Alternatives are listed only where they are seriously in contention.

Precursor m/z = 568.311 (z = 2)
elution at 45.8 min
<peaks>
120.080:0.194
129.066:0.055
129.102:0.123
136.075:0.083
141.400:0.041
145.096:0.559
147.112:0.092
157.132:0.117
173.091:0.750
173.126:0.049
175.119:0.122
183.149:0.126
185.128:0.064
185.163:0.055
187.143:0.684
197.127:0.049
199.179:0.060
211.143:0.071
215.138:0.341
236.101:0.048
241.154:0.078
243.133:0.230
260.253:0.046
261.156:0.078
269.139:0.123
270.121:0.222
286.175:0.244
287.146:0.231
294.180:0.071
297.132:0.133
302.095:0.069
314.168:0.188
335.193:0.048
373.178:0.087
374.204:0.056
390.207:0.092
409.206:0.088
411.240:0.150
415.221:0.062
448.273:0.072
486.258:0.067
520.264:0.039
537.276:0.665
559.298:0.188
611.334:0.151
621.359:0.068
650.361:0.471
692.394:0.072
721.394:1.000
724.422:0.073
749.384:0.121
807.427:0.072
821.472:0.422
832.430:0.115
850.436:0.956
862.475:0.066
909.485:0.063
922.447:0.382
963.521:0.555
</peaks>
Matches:
1. TALEAIFNTR (0.99)
PTMs: none | Chemical formula: C50H82N14O16 | Share of listed intensity explained: 61% | Bonds covered: 7 of 9 | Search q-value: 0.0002 | Protein: Calponin-homology (CH) domain-containing protein (aspm-1, O17666) | Protein's organism: Caenorhabditis elegans | Precursor neutral mass: 1134.607 Da | Residues whose order the peaks leave open: T1-A2, N8-T9
What each peak is: 120.08 (imm F); 145.10 (a2); 157.13 (int AL-CO); 173.09 (b2); 175.12 (y1); 185.13 (int AL); 215.14 (int LE-CO); 243.13 (int LE); 286.18 (b3); 314.17 (int ALE); 373.18 (y3-NH3); 390.21 (y3); 415.22 (b4); 486.26 (b5); 537.28 (y4); 559.30 (parent-H2O^2); 650.36 (y5); 721.39 (y6); 832.43 (y7-H2O); 850.44 (y7); 963.52 (y8)

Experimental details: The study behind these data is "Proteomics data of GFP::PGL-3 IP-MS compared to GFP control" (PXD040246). The sample material stems from Caenorhabditis elegans. Sample conditions: material: embryos; treatment: heat stress (26 °C); extract: GFP-Trap immunoprecipitation. Digestion of the proteins employed trypsin. Fragmentation was carried out by HCD, with Orbitrap Exploris 480 as the instrument.